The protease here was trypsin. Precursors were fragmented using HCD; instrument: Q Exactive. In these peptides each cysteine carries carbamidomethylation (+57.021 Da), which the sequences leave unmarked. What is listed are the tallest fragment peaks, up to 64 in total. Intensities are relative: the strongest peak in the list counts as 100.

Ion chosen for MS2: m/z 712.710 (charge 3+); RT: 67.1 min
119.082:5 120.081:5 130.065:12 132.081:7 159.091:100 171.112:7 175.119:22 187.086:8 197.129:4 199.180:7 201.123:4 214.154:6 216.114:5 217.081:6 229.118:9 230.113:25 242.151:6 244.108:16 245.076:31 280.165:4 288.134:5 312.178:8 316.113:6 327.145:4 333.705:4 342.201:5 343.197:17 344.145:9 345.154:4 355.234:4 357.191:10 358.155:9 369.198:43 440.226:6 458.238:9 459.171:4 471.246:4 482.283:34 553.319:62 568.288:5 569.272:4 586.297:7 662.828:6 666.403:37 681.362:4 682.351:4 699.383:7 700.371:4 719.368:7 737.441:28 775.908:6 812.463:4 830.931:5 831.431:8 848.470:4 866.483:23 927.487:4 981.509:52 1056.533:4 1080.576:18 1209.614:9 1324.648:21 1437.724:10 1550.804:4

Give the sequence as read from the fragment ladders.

A neutral mass of 2135.108 Da follows from the precursor at m/z 712.710 with charge 3+.

From a start of water plus a proton (19.018), the y ions read from the C-terminal end:
y1 175.119: +156.101 = R
y2 312.178: +137.059 = H
y3 369.198: +57.020 = G
y4 482.283: +113.085 = L/I
y5 553.319: +71.036 = A
y6 666.403: +113.084 = L/I
y7 737.441: +71.038 = A
y8 866.483: +129.042 = E
y9 981.509: +115.026 = D
y10 1080.576: +99.067 = V
y11 1209.614: +129.038 = E
y12 1324.648: +115.034 = D
y13 1437.724: +113.076 = L/I
y14 1550.804: +113.080 = L/I
Whole peptide (MH+) minus the last y ion: 585.31 = a gap that this step does not resolve

b ladder (N-terminus first), start = proton (1.007):
b2 171.112: +170.105 = a gap that fits A + V, or G + L/I (order open)
b3 357.191: +186.079 = W
b4 458.238: +101.047 = T
b5 586.297: +128.059 = Q
b6 699.383: +113.086 = L/I
b7 812.463: +113.080 = L/I
b8 927.487: +115.024 = D
b9 1056.533: +129.046 = E

Putting the steps together: <170.105>WTQLLDEVDEALALGHR. This is not a full sequence. L = Leu or Ile.

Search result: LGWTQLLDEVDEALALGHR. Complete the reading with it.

Gap 170.105 -> LG (170.106)
Calculated mass 2135.101 Da; observed 2135.108 Da.

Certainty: 99%
Peak labels: 159.09 imm(W); 171.11 b(2)+; 175.12 y(1)+; 201.12 internal-LD-CO; 214.15 internal-QL-CO; 216.11 internal-GW-CO; 217.08 internal-DE-CO; 229.12 internal-LD; 230.11 internal-TQ; 242.15 internal-QL; 244.11 internal-GW; 245.08 internal-DE; 288.13 internal-WT; 312.18 y(2)+; 316.11 internal-DEA; 327.15 internal-GWT-H2O; 333.71 y(6)++; 342.20 internal-LLD; 343.20 internal-TQL; 344.15 internal-DEV; 345.15 internal-GWT; 355.23 internal-QLL; 357.19 b(3)+; 369.20 y(3)+; 440.23 b(4)-H2O+; 458.24 b(4)+; 459.17 internal-DEVD; 471.25 internal-LLDE; 482.28 y(4)+; 553.32 y(5)+; 568.29 b(5)-H2O+; 569.27 b(5)-NH3+; 586.30 b(5)+; 662.83 y(12)++; 666.40 y(6)+; 682.35 b(6)-NH3+; 699.38 b(6)+; 719.37 y(13)++; 737.44 y(7)+; 775.91 y(14)++; 812.46 b(7)+; 830.93 y(15)-H2O++; 831.43 y(15)-NH3++; 848.47 y(8)-H2O+; 866.48 y(8)+; 927.49 b(8)+; 981.51 y(9)+; 1056.53 b(9)+; 1080.58 y(10)+; 1209.61 y(11)+; 1324.65 y(12)+; 1437.72 y(13)+; 1550.80 y(14)+